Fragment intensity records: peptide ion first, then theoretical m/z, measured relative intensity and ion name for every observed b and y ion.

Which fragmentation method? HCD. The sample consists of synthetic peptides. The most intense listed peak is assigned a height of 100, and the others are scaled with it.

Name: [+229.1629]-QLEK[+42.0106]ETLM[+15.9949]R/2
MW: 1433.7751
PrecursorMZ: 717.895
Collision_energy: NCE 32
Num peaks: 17
175.12 75 y1
322.15 2 y2
358.23 100 b1
385.73 11 b4^2
435.24 2 y3
450.26 6 b5^2
471.31 34 b2
500.78 9 b6^2
536.29 11 y4
600.36 49 b3
770.46 25 b4
835.43 4 y6
899.50 29 b5
1000.55 18 b6
1077.56 4 y8
1113.64 7 b7
1260.67 2 b8

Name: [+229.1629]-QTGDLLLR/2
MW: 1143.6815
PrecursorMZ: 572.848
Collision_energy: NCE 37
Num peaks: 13
175.12 72 y1
288.20 7 y2
358.23 19 b1
401.29 3 y3
459.28 6 b2
514.37 77 y4
516.30 4 b3
631.32 100 b4
686.42 8 y6
744.41 61 b5
787.47 22 y7
857.49 49 b6
970.58 15 b7

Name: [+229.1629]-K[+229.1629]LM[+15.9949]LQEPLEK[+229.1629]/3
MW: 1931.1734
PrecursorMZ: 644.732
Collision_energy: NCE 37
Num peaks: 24
294.22 9 b1^2
350.76 16 b2^2
358.23 13 y4^2
376.28 33 y1
424.28 18 b3^2
480.82 6 b4^2
505.32 37 y2
544.85 16 b5^2
587.43 10 b1
609.37 17 b6^2
616.84 4 y8^2
618.40 24 y3
657.90 3 b7^2
700.51 7 b2
714.44 5 b8^2
715.46 100 y4
778.96 3 b9^2
844.50 18 y5
960.63 2 b4
972.56 7 y6
1085.64 5 y7
1088.69 2 b5
1217.73 2 b6
1556.91 3 b9

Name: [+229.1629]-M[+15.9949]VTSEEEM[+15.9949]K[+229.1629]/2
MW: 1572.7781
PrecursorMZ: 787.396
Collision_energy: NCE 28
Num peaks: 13
376.28 43 y1
377.21 100 b1
476.27 71 b2
523.31 51 y2
577.32 43 b3
652.35 33 y3
781.40 50 y4
793.40 41 b5
922.44 40 b6
997.47 52 y6
1051.48 28 b7
1098.52 58 y7
1197.59 33 y8

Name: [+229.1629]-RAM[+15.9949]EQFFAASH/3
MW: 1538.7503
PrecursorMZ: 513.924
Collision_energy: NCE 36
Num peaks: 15
156.08 100 y1
193.64 1 b1^2
243.11 24 y2
314.15 5 y3
367.20 4 b4^2
385.18 4 y4
431.23 9 b5^2
504.76 22 b6^2
578.29 28 b7^2
604.34 1 b3
613.81 27 b8^2
649.33 10 b9^2
679.32 1 y6
692.85 2 b10^2
1008.51 2 b6